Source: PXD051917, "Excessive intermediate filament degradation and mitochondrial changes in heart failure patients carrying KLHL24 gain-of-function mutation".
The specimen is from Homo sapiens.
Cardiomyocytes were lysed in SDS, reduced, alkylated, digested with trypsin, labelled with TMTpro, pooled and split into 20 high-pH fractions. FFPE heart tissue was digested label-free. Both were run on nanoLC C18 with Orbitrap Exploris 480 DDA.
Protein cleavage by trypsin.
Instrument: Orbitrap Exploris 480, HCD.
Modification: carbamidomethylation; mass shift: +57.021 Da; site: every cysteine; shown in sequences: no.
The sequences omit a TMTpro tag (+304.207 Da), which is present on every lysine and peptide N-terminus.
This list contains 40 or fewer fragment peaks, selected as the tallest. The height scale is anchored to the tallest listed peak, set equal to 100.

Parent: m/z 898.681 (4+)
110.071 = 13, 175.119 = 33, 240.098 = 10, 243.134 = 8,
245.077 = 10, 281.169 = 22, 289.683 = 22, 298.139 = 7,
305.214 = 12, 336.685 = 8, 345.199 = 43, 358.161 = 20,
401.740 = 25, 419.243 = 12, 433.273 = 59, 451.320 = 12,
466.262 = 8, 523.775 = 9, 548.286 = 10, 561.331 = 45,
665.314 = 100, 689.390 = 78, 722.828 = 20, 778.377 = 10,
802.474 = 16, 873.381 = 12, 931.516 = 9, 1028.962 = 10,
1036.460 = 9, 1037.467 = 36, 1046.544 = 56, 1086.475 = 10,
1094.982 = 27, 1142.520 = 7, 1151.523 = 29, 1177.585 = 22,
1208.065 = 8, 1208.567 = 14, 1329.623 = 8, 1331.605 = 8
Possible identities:
- QQQLEDMIIDSLQWDDHREETEELMR	confident
Mods: only the fixed ones
Formula: C145[13C]7H240N40[15N]2O54S2
Monoisotopic mass: 3590.6942 Da
Intensity explained: 80%
Bonds covered: 18 of 25
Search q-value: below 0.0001
Source protein: Utrophin (UTRN, P46939)
Residues: 2328-2353
Species: Homo sapiens
Assigned peaks:
* 110.071 = imm(H)
* 175.119 = y1
* 243.134 = int. LE
* 245.077 = int. ED
* 305.214 = intact tag
* 358.161 = int. LED
* 419.243 = y3
* 433.273 = b1
* 548.286 = y4
* 561.331 = b2
* 665.314 = y10++
* 689.390 = b3
* 722.828 = y11++
* 778.377 = y6
* 802.474 = b4
* 873.381 = y13++
* 931.516 = b5
* 1028.962 = y16-NH3++
* 1036.460 = y8
* 1037.467 = y16++
* 1046.544 = b6
* 1086.475 = y17-NH3++
* 1094.982 = y17++
* 1142.520 = y18-H2O++
* 1151.523 = y18++
* 1177.585 = b7
* 1208.065 = y19++
* 1208.567 = y19++ isotope
* 1329.623 = y10